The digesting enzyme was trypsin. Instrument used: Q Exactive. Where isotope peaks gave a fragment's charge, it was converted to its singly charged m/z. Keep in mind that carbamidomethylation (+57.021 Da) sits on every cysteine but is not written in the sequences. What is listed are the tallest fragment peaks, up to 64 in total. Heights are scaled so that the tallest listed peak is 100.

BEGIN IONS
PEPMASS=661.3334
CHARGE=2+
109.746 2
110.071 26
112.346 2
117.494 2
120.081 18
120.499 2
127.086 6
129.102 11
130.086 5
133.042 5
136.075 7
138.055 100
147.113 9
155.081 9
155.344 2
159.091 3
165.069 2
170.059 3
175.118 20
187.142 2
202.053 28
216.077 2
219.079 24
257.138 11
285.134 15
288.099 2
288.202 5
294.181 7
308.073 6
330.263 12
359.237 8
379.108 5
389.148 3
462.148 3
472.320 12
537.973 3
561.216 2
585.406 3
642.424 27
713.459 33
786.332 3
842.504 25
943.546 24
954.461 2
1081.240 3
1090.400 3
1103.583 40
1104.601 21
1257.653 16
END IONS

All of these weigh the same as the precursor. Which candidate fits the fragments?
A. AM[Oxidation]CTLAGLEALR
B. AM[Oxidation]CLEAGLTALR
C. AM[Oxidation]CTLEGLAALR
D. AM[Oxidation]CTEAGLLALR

Choice D, AM[Oxidation]CTEAGLLALR.

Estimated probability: 99%
Matched peaks:
imm. C(cam): 133.042
b2-CH4SO: 155.081
y1: 175.118
b2: 219.079
y2: 288.202
y3: 359.237
b3: 379.108
b4-H2O: 462.148
y4: 472.320
y5: 585.406
y6: 642.424
y7: 713.459
y8: 842.504
y9: 943.546
y10: 1103.583